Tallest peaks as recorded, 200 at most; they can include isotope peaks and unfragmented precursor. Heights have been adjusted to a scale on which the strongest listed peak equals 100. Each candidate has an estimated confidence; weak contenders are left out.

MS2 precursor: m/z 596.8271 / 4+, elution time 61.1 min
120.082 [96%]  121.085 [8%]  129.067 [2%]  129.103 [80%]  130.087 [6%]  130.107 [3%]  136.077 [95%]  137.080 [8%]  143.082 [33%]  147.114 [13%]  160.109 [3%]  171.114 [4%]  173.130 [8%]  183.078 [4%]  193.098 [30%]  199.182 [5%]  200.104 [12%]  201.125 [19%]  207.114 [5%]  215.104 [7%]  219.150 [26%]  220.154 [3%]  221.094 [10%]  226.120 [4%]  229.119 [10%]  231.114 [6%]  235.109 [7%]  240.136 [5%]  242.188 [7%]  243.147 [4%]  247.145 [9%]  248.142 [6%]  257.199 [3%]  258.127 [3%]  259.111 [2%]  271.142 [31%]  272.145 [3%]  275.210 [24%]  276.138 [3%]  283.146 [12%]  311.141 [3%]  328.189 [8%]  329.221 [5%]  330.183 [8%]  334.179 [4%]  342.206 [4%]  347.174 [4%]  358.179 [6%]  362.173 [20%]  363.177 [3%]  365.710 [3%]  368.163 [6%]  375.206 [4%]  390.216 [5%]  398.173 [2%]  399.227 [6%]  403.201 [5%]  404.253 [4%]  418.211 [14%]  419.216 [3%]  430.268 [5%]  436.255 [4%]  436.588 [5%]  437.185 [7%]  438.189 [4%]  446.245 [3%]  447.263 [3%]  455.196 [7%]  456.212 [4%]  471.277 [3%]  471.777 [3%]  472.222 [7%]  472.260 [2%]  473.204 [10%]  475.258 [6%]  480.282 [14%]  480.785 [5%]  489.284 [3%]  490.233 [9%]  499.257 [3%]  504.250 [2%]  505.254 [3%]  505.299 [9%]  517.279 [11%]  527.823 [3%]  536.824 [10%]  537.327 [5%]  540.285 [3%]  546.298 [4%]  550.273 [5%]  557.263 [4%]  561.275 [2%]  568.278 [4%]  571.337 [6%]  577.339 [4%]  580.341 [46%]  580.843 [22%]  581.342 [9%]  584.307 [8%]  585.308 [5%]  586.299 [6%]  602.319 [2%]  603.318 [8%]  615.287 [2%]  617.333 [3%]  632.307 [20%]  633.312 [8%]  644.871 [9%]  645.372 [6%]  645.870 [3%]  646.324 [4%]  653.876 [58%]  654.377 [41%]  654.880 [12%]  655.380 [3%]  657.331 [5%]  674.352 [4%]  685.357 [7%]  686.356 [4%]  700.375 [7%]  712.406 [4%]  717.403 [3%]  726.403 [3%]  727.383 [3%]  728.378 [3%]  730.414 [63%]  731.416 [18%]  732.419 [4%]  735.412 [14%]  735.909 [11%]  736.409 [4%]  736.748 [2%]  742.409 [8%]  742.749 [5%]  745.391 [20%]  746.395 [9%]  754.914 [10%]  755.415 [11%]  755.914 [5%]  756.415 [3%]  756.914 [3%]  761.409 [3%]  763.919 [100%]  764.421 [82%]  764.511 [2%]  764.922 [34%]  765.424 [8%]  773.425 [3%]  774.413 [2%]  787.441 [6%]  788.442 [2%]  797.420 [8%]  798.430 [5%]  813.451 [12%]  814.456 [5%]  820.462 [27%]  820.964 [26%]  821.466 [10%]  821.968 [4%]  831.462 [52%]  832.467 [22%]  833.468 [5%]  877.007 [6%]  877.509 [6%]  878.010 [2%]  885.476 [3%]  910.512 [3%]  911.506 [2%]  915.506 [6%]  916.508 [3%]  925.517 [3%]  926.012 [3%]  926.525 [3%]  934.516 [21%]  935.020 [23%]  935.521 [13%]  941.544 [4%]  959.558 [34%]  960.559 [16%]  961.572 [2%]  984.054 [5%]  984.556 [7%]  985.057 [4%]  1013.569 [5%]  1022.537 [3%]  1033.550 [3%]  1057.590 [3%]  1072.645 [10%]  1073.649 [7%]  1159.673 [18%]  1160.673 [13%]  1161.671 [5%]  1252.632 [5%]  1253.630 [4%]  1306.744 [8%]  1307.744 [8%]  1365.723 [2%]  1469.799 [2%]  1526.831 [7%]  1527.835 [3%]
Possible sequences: {"AAQFVDLLGYFSLKTPQTEKK": "99%"}
Mods: none
Elemental formula: C111H174N26O32
Theoretical neutral mass: 2383.2787 Da
Error: +0.2 ppm
Bonds covered: 18 of 20
Observed mass: 2383.279 Da
Interpreted peaks: y13²⁺ = 763.919 | F immonium = 120.082 | Y immonium = 136.077 | y13²⁺ M+1 = 764.421 | y1-H2O = 129.103 | y6 = 730.414 | y11²⁺ = 653.876 | y7 = 831.462 | y10²⁺ = 580.341 | y11²⁺ M+1 = 654.377 | y8 = 959.558 | y13²⁺ M+2 = 764.922 | b2 = 143.082 | b3 = 271.142 | internal GY-CO = 193.098 | y14²⁺ = 820.462 | internal FV-CO = 219.150 | y14²⁺ M+1 = 820.964 | y2 = 275.210 | y16²⁺ M+1 = 935.020 | y7 M+1 = 832.467 | y10²⁺ M+1 = 580.843 | y16²⁺ = 934.516 | b7 = 745.391 | b6 = 632.307 | internal FVD = 362.173 | internal SL = 201.125 | y6 M+1 = 731.416 | y10 = 1159.673 | y8 M+1 = 960.559 | y12²⁺ = 735.412 | b4 = 418.211 | y8²⁺ = 480.282 | y10 M+1 = 1160.673 | y1 = 147.114 | y16²⁺ M+2 = 935.521 | y11²⁺ M+2 = 654.880 | internal YF-CO = 283.146 | internal AQ = 200.104 | y7-H2O = 813.451 | b5 = 517.279 | y13-H2O²⁺ M+1 = 755.415 | y12²⁺ M+1 = 735.909 | y9 = 1072.645 | y14²⁺ M+2 = 821.466 | y13-H2O²⁺ = 754.914 | internal GY = 221.094 | y9²⁺ = 536.824 | internal DL = 229.119 | y11-H2O²⁺ = 644.871 | internal QFVD = 490.233 | y4 = 505.299 | y10²⁺ M+2 = 581.342 | b7 M+1 = 746.395 | internal FV = 247.145 | y11 = 1306.744 | internal PQTEK = 584.307 | y13²⁺ M+3 = 765.424 | internal SL-CO = 173.130 | Y immonium M+1 = 137.080 | y11 M+1 = 1307.744 | b6 M+1 = 633.312 | F immonium M+1 = 121.085 | internal VDL = 328.189 | internal VD = 215.104 | y17²⁺ M+1 = 984.556 | y9 M+1 = 1073.649 | internal GYFS = 455.196 | y13 = 1526.831 | internal FS = 235.109 | internal LK = 242.188 | y11-H2O²⁺ M+1 = 645.372 | y10-H2O²⁺ = 571.337 | y1-NH3 = 130.087 | y15²⁺ = 877.007 | b9 = 915.506 | internal GYF = 368.163 | internal FVDL = 475.258 | y15²⁺ M+1 = 877.509 | internal DLLG = 399.227 | internal QF-CO = 248.142 | y11³⁺ M+1 = 436.588 | internal PQTEK M+1 = 585.308 | y13-H2O²⁺ M+2 = 755.914 | y9²⁺ M+1 = 537.327 | internal SLK = 329.221 | y7 M+2 = 833.468 | y8²⁺ M+1 = 480.785 | y7-H2O M+1 = 814.456 | internal SLKT = 430.268 | a4 = 390.216 | internal FS-CO = 207.114 | y10 M+2 = 1161.671 | y17²⁺ = 984.054 | internal QFV = 375.206 | internal LGY = 334.179 | a3 = 243.147 | y6 M+2 = 732.419 | y12²⁺ M+2 = 736.409 | y8-H2O = 941.544 | y17²⁺ M+2 = 985.057 | internal PQTE = 456.212 | internal LG = 171.114 | y14²⁺ M+3 = 821.968 | internal DLL = 342.206 | y6-H2O = 712.406 | y11³⁺ = 436.255 | y3 = 404.253 | internal PQ = 226.120 | internal AQF = 347.174 | b3 M+1 = 272.145 | a5 = 489.284 | b4 M+1 = 419.216 | b9 M+1 = 916.508 | internal FVD M+1 = 363.177 | y12-H2O²⁺ = 726.403 | y16-NH3²⁺ = 926.012 | internal LLGY = 447.263 | y13-H2O²⁺ M+3 = 756.415 | y1-H2O M+1 = 130.107 | y11-H2O²⁺ M+2 = 645.870 | internal QF = 276.138 | internal AQFV = 446.245 | y8-H2O²⁺ = 471.277 | y6²⁺ = 365.710 | y13 M+1 = 1527.835 | y18²⁺ = 1057.590 | internal YF = 311.141 | b7-H2O = 727.383 | y2-H2O = 257.199 | y16-H2O²⁺ = 925.517 | y8-H2O²⁺ M+1 = 471.777 | y9-H2O²⁺ = 527.823 | y11²⁺ M+3 = 655.380 | internal FV-CO M+1 = 220.154 | b6-NH3 = 615.287 | y12 = 1469.799 | internal YFS = 398.173 | y15²⁺ M+2 = 878.010

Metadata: Enzyme used for proteolysis: trypsin. Which instrument and fragmentation? Orbitrap Exploris 480 and HCD.